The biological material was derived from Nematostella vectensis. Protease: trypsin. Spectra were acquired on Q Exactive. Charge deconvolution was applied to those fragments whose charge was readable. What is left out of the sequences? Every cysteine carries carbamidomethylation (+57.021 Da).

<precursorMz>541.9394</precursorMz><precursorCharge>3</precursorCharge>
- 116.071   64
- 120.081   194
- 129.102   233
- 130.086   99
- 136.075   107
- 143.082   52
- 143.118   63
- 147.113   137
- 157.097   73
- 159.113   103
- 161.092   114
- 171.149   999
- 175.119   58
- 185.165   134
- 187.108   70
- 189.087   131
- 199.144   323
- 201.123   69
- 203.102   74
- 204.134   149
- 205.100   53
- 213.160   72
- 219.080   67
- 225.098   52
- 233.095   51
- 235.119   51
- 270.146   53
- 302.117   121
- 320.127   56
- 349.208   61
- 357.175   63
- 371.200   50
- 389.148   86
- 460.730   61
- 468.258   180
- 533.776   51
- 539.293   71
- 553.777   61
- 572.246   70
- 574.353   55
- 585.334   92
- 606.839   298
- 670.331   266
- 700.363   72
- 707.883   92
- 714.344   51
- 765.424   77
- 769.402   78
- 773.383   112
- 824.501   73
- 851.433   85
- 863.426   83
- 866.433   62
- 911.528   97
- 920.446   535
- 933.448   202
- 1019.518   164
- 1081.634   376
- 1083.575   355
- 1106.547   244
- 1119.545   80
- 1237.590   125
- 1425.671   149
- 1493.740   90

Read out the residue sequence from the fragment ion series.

The 3+ precursor at m/z 541.9394 corresponds to a neutral mass of 1622.796 Da.

y ions: C-terminus first, starting mass water plus a proton (19.018):
y1 147.113: +128.095 = K
y3 349.208: +202.095 = possibly A + M, or T + T
y5 585.334: +236.126 = possibly H + V
y6 700.363: +115.029 = D
y7 863.426: +163.063 = Y
y8 920.446: +57.020 = G
y9 1019.518: +99.072 = V
y10 1106.547: +87.029 = S
y11 1237.590: +131.043 = M
y13 1425.671: +188.081 = possibly G + M, or S + T
Whole peptide (MH+) minus the last y ion: 198.13 = a mass that would fit V + V

Putting the steps together: <gap 198.13><gap 188.081>MSVGYD<gap 236.126><gap 202.095>K. This is not a full sequence.

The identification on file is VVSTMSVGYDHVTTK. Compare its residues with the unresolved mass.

- VV: calculated 198.137, observed 198.13
- ST: calculated 188.080, observed 188.081
- HV: calculated 236.127, observed 236.126
- TT: calculated 202.095, observed 202.095
The whole peptide comes to 1622.797 Da, against 1622.796 measured.

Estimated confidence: 0.99
Labelled peaks: 116.071 y(2)-NH3++ | 129.102 y(1)-H2O | 130.086 y(1)-NH3 | 136.075 imm(Y) | 147.113 y(1) | 171.149 a(2) | 199.144 b(2) | 302.117 int. STM-H2O | 320.127 int. STM | 349.208 y(3) | 460.730 y(8)++ | 553.777 y(10)++ | 585.334 y(5) | 700.363 y(6) | 863.426 y(7) | 920.446 y(8) | 1019.518 y(9) | 1106.547 y(10) | 1237.590 y(11) | 1425.671 y(13)